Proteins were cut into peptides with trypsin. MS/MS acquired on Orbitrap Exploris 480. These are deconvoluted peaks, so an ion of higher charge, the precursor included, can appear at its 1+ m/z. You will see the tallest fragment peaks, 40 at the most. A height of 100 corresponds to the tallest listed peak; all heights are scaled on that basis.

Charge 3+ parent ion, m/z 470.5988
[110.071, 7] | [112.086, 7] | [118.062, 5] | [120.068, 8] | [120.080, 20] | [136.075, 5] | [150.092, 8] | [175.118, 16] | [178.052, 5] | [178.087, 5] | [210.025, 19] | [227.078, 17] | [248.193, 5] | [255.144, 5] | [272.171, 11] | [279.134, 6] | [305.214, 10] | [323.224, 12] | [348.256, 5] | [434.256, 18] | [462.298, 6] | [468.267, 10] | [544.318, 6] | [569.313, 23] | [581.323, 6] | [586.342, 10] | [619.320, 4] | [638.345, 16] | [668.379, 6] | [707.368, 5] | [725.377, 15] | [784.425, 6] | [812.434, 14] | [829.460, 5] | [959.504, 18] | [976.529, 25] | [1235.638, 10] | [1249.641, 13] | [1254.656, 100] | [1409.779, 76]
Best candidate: (tmtpro)-EFGSVTGRPR
How sure: confident, 99%
PTMs: a TMTpro tag on the N-terminus
Theoretical neutral mass: 1408.7748 Da
Intensity explained: 56%
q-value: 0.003
Order taken from the database: T6-R8
Annotation:
- y1, 175.118
- y2, 272.171
- y5, 586.342
- y8, 829.460
- y9, 976.529
- b1, 434.256
- b2, 581.323
- b3, 638.345
- b4, 725.377
- y2-NH3, 255.144
- y4-NH3, 468.267
- y5-NH3, 569.313
- y6-NH3, 668.379
- y8-NH3, 812.434
- y9-NH3, 959.504
- b4-H2O, 707.368
- p, 1409.779
- immonium R-NH3, 112.086
- immonium F, 120.080
- tag ion, 305.214